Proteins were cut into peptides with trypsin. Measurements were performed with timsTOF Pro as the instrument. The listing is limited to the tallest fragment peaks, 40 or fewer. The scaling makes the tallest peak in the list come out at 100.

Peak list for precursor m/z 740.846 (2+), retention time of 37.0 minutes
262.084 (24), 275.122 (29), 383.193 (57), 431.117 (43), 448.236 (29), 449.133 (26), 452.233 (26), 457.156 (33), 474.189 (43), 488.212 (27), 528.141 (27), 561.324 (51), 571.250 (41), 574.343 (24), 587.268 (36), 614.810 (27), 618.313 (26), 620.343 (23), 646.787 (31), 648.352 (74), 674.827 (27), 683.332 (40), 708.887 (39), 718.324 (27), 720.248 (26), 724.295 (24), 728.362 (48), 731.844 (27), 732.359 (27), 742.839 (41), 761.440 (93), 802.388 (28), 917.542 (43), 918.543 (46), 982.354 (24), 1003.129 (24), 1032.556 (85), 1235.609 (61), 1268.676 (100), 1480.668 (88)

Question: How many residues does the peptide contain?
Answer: A total of 14 residues.

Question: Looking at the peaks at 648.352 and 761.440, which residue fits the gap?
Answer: The separation is 113.088, consistent with leucine or isoleucine (L/I) at residue mass 113.084.

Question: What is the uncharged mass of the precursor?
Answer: Subtract 1.00728 from the m/z and multiply the result by 2: 1479.677 Da.

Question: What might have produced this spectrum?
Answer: DMN[+0.9840]SDGVISLAETK (85%)

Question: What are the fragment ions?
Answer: {"y4+": 448.24, "b4+": 449.13, "y5+": 561.32, "y6+": 648.35, "y13++": 683.33, "b7+": 720.25, "precursor-H2O++": 731.84, "y7+": 761.44, "y10+": 1032.56}

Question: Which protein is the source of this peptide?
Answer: TonB-dependent receptor (CCNA_03248, A0A0H3CB68), residues 553 to 566.